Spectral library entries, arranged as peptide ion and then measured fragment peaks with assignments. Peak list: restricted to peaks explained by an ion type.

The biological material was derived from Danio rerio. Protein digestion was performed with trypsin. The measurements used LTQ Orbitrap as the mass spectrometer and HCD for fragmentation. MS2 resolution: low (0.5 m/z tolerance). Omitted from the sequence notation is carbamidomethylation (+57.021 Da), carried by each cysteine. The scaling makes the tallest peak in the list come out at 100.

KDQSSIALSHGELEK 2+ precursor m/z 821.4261
227.21 22 b2-17
389.31 20 y3
459.14 24 b4
575.38 45 y5
627.08 60 y12-18^2
683.79 35 b13^2
757.47 100 y14^2
812.36 69 parent-18^2
912.47 45 y8
983.56 61 y9
1067.47 24 b10
1183.66 24 y11
1270.63 30 y12
1513.68 26 y14
Probability: 99%

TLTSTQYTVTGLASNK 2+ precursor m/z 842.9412
147.15 11 y1
187.18 91 a2
215.23 64 b2
261.17 17 y2
298.13 12 b3-18
316.21 22 b3
348.25 26 y3
385.19 17 b4-18
419.18 33 y4
486.24 15 b5-18
532.34 12 y5
589.32 33 y6
632.50 15 b6
690.40 66 y7
789.40 49 y8
790.45 16 y8+i
890.50 69 y9
891.57 23 y9+i
1053.54 100 y10
1054.54 42 y10+i
1164.60 16 y11-17
1181.60 44 y11
1282.68 26 y12
1283.78 18 y12+i
1369.66 41 y13
1370.61 21 y13+i
1470.72 31 y14
1471.79 16 y14+i
Probability: 99%